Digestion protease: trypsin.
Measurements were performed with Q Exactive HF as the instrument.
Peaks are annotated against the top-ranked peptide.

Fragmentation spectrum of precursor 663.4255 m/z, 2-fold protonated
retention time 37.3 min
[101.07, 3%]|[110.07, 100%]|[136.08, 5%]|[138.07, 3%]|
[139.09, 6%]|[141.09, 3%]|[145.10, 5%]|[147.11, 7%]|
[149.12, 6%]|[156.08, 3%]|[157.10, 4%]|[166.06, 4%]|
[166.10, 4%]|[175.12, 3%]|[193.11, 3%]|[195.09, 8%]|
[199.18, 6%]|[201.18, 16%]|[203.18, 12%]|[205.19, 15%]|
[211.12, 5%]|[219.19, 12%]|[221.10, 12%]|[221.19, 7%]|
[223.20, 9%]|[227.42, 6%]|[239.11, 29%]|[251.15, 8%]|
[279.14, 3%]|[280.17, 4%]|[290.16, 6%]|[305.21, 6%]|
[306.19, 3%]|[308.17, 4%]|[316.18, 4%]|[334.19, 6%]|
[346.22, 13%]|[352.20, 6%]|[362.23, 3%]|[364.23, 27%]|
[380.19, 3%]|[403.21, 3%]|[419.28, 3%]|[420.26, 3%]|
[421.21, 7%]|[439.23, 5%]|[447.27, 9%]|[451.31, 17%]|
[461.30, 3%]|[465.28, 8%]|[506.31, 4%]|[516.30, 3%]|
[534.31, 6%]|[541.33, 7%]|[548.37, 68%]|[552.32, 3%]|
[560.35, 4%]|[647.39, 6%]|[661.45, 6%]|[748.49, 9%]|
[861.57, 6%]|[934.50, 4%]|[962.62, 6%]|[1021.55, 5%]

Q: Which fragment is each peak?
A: 451.31 y_1+, 548.37 y_2+, 661.45 y_3+, 748.49 y_4+, 861.57 y_5+, 962.62 y_6+, 364.23 b_3+, 465.28 b_4+, 541.33 y_7-H2O++, 346.22 b_3-H2O+, 447.27 b_4-H2O+, 560.35 b_5-H2O+, 647.39 b_6-H2O+, 199.18 a_2+, 211.12 internal HT-CO, 221.10 internal HT-H2O, 239.11 internal HT, 251.15 internal IH, 334.19 internal IHT-H2O, 352.20 internal IHT, 110.07 imm H

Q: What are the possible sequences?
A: LIHTLSLPK[iTRAQ8plex]
Conf.: confident, 99%

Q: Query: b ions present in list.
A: b3 and b4.

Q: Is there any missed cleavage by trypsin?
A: None present.

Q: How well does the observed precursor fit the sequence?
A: The error is -1.6 ppm relative to the theoretical m/z of 663.4265.

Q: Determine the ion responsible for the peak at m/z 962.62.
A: The signal at m/z 962.62 is annotated y_6+: the last 6 residues (TLSLPK), charge 1+.